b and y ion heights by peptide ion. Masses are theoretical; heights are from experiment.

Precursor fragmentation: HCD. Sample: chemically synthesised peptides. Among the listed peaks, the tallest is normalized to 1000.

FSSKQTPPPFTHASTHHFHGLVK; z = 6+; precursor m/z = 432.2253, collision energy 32
m_z 147.113, intensity 1000, ion y1; m_z 246.181, intensity 424, ion y2; m_z 279.829, intensity 172, ion y7+++; m_z 350.711, intensity 106, ion y6++; m_z 388.209, intensity 114, ion y10+++
m_z 388.701, intensity 243, ion b7++; m_z 411.888, intensity 88, ion y11+++; m_z 416.287, intensity 411, ion y4; m_z 419.240, intensity 547, ion y7++; m_z 437.227, intensity 268, ion b8++
m_z 457.574, intensity 356, ion y12+++; m_z 487.770, intensity 121, ion y8++; m_z 491.257, intensity 125, ion y13+++; m_z 505.253, intensity 79, ion b14+++; m_z 540.279, intensity 107, ion y14+++
m_z 553.346, intensity 323, ion y5; m_z 572.630, intensity 459, ion y15+++; m_z 578.293, intensity 260, ion b5; m_z 581.809, intensity 115, ion y10++; m_z 604.981, intensity 178, ion y16+++
m_z 617.328, intensity 347, ion y11++; m_z 679.331, intensity 269, ion b18+++; m_z 685.857, intensity 205, ion y12++; m_z 700.414, intensity 233, ion y6; m_z 736.381, intensity 264, ion y13++
m_z 776.394, intensity 118, ion b7; m_z 837.473, intensity 162, ion y7; m_z 858.442, intensity 145, ion y15++

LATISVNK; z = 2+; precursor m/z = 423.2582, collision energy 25
m_z 147.113, intensity 26, ion y1; m_z 185.128, intensity 405, ion b2; m_z 261.156, intensity 134, ion y2; m_z 280.674, intensity 6, ion y5++; m_z 286.176, intensity 86, ion b3
m_z 331.198, intensity 47, ion y6++; m_z 360.224, intensity 54, ion y3; m_z 366.716, intensity 7, ion y7++; m_z 447.256, intensity 408, ion y4; m_z 486.292, intensity 3, ion b5
m_z 560.340, intensity 193, ion y5; m_z 661.388, intensity 1000, ion y6; m_z 699.404, intensity 5, ion b7; m_z 732.425, intensity 388, ion y7

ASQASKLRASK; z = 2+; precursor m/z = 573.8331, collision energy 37
m_z 147.113, intensity 520, ion y1; m_z 159.076, intensity 142, ion b2; m_z 234.145, intensity 148, ion y2; m_z 287.135, intensity 367, ion b3; m_z 358.172, intensity 156, ion b4
m_z 430.769, intensity 137, ion y8++; m_z 461.283, intensity 220, ion y4; m_z 494.799, intensity 196, ion y9++; m_z 538.315, intensity 475, ion y10++; m_z 702.462, intensity 402, ion y6
m_z 789.494, intensity 965, ion y7; m_z 860.531, intensity 1000, ion y8

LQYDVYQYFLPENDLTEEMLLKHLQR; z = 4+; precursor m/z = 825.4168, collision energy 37
m_z 175.119, intensity 160, ion y1; m_z 242.150, intensity 328, ion b2; m_z 277.164, intensity 54, ion y4++; m_z 303.178, intensity 132, ion y2; m_z 341.211, intensity 34, ion y5++
m_z 405.213, intensity 107, ion b3; m_z 416.262, intensity 238, ion y3; m_z 454.295, intensity 17, ion y7++; m_z 519.816, intensity 27, ion y8++; m_z 520.240, intensity 105, ion b4
m_z 553.320, intensity 731, ion y4; m_z 584.337, intensity 27, ion y9++; m_z 619.309, intensity 293, ion b5; m_z 648.858, intensity 38, ion y10++; m_z 656.007, intensity 160, ion y16+++
m_z 681.415, intensity 493, ion y5; m_z 693.702, intensity 22, ion y17+++; m_z 699.382, intensity 120, ion y11++; m_z 755.924, intensity 117, ion y12++; m_z 782.372, intensity 184, ion b6
m_z 794.500, intensity 396, ion y6; m_z 813.438, intensity 65, ion y13++; m_z 870.459, intensity 250, ion y14++; m_z 907.584, intensity 203, ion y7; m_z 910.430, intensity 289, ion b7
m_z 934.980, intensity 129, ion y15++; m_z 965.485, intensity 54, ion y23+++; m_z 983.507, intensity 1000, ion y16++; m_z 1038.624, intensity 294, ion y8; m_z 1040.049, intensity 130, ion y17++
m_z 1073.494, intensity 171, ion b8; m_z 1113.583, intensity 31, ion y18++; m_z 1167.667, intensity 253, ion y9; m_z 1220.562, intensity 32, ion b9; m_z 1296.709, intensity 252, ion y10
m_z 1397.757, intensity 358, ion y11; m_z 1510.841, intensity 83, ion y12; m_z 1625.868, intensity 42, ion y13